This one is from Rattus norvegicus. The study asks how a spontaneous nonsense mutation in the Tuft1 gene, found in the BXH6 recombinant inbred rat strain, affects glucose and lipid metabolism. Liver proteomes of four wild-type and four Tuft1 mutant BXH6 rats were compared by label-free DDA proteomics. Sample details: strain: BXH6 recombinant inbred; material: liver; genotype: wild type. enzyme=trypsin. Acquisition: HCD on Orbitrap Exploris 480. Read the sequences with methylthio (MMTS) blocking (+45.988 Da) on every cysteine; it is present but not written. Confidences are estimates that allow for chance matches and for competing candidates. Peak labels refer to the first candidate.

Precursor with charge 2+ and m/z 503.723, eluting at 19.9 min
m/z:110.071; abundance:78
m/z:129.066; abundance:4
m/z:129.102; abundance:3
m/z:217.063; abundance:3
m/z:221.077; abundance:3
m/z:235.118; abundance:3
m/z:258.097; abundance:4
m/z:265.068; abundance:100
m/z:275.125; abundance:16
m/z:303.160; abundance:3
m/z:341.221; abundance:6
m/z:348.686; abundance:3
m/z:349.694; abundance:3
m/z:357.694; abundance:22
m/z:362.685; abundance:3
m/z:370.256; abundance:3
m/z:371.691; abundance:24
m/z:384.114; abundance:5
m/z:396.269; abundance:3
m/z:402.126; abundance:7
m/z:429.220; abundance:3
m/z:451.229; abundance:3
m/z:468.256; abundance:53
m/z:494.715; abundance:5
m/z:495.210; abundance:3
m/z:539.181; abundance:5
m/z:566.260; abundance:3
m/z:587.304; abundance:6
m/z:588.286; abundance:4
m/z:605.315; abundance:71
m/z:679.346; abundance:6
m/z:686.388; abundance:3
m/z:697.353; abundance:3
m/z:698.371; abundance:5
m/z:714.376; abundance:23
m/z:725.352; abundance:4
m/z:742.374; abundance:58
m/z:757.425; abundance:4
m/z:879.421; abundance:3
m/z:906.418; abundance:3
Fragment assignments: 265.068 (y2) | 402.126 (y3) | 539.181 (y4) | 468.256 (b4) | 605.315 (b5) | 303.160 (b5^2+) | 742.374 (b6) | 371.691 (b6^2+) | 384.114 (y3-18) | 451.229 (b4-17) | 587.304 (b5-18) | 588.286 (b5-17) | 725.352 (b6-17) | 362.685 (b6-18^2+) | 714.376 (a6) | 494.715 (parent-18^2+) | 495.210 (parent-17^2+) | 235.118 (int HP) | 275.125 (int HH) | 110.071 (imm H)
Peptide: RVPDHHPC
Confidence: high, 90%
Modified residues: only the fixed ones
Calculated monoisotopic mass: 1005.4273 Da
Matched intensity: 84%
Cleavages seen: 3 of 7
Protein: T-complex protein 1 subunit beta (Cct2, Q5XIM9)
Position in protein: 528-535